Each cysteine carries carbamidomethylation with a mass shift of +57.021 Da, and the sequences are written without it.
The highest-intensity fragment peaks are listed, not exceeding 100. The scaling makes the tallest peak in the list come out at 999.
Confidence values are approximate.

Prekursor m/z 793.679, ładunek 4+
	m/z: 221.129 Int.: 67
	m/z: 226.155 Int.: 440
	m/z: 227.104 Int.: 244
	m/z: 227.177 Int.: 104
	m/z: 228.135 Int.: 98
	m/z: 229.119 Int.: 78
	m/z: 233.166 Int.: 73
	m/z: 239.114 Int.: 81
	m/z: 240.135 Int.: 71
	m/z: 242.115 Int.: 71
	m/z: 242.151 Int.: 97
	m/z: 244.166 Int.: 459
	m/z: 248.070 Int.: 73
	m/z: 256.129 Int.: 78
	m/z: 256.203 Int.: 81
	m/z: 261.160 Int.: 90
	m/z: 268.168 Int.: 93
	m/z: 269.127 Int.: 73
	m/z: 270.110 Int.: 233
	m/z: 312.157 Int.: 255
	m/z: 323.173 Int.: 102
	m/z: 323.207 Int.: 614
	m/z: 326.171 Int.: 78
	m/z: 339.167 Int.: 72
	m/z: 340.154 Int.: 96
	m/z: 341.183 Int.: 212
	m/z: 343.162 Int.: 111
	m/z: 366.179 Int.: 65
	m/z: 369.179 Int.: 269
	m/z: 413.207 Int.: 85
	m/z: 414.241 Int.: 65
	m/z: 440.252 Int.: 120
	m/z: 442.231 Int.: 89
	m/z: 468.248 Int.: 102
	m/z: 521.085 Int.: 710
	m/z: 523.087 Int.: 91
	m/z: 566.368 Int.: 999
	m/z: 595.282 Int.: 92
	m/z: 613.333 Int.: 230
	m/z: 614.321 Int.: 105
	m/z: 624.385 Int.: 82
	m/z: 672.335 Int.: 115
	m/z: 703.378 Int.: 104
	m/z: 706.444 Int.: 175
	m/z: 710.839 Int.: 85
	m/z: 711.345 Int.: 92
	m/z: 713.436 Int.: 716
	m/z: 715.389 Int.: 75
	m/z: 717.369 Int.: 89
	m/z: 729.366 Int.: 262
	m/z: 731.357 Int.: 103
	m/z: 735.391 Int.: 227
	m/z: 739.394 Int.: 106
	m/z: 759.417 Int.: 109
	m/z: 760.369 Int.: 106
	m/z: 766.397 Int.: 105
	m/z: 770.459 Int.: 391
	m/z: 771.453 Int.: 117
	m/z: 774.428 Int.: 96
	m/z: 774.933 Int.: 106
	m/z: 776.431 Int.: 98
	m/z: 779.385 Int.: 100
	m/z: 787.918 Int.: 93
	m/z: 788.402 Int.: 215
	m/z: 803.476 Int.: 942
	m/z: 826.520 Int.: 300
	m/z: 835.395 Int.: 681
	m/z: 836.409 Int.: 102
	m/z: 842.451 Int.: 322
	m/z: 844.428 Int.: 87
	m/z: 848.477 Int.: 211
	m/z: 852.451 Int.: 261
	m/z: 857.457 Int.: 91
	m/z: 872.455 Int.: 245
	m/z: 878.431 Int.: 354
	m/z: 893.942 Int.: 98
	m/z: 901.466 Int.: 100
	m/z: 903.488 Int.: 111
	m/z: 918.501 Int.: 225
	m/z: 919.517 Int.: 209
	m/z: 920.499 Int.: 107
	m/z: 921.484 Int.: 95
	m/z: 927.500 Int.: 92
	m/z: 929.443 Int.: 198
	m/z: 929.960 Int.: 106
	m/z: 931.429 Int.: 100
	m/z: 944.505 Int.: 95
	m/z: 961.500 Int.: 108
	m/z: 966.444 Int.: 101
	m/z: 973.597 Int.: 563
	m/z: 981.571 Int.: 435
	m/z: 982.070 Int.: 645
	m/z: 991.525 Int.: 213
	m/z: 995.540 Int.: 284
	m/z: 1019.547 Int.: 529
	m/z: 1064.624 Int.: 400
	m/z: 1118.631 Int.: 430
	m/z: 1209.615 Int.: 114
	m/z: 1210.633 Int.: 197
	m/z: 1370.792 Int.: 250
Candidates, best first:
1) IPKPSTPPGSSCPPGNILGGPSVFIFPPKPK isolated at M+1 (uncertain, 55%)
2) IPKPSTPPGSSCPPGN[Deamidated]ILGGPSVFIFPPKPK (outside chance, 20%)
3) something else (outside chance, 25%)
A deamidated peptide is hard to tell from a heavier isotope of the unmodified one.
Measured neutral mass: 3170.687 Da (M+1 peak)
Matched peaks (first sequence):
  244.166 y2+ +PK
  566.368 y5+ +PPK
  713.436 y6+ +F
  826.520 y7+ +I
  973.597 y8+ +F
  1370.792 y13+
  981.571 y19++
  1209.615 b12+
  844.428 b17++
  226.155 y2-H2O+
  779.385 b16-NH3++
  228.135 int LGG
  242.115 int PGS
  269.127 int PGN
  323.207 int PKP
  339.167 int PPGS
  341.183 int GPSV
  366.179 int PPGN
  982.070 y19++ iso1

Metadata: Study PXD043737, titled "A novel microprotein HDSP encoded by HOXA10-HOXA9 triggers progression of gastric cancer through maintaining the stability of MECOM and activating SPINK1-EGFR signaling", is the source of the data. Material from Homo sapiens was analysed. Proteins were digested with trypsin. These are HCD spectra acquired on Q Exactive HF.